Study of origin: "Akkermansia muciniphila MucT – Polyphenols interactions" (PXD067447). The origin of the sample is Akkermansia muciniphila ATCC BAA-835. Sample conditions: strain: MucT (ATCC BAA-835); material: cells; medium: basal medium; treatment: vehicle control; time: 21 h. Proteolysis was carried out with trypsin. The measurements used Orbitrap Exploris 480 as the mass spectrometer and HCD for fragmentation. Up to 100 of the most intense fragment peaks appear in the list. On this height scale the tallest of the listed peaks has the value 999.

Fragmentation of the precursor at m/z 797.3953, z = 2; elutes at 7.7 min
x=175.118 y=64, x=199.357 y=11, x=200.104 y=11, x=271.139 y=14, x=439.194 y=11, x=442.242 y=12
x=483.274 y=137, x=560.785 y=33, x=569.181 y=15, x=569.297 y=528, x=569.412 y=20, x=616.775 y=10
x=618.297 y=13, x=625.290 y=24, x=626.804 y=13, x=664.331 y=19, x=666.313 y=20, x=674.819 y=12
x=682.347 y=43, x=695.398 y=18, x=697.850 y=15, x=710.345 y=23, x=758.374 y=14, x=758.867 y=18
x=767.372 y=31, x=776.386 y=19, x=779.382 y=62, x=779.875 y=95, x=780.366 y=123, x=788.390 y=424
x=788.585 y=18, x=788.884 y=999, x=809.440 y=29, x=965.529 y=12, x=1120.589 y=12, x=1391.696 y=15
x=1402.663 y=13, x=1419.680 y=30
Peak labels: y1 175.118 | b2 200.104 | b3 271.139 | b5-H2O 439.194 | y4-NH3 442.242 | y8++ 483.274 | y10-NH3++ 560.785 | y10++ 569.297 | b12-NH3++ 616.775 | y11-NH3++ 618.297 | b12++ 625.290 | y11++ 626.804 | b13-NH3++ 666.313 | b13++ 674.819 | y6 695.398 | y13++ 697.850 | b14++ 710.345 | prec-H2O++ 788.390 | prec-NH3++ 788.884 | y7 809.440 | y8 965.529 | b14-NH3 1402.663 | b14 1419.680
Sequences that fit: {"QAAADGDRNHVNVAR": "99%"}
Modified residues: none | Mass error: -0.4 ppm | Bonds covered: 10 of 14 | Protein match: Tetratricopeptide TPR_2 repeat protein (Amuc_0610, B2UPH0) | Position in protein: 216-230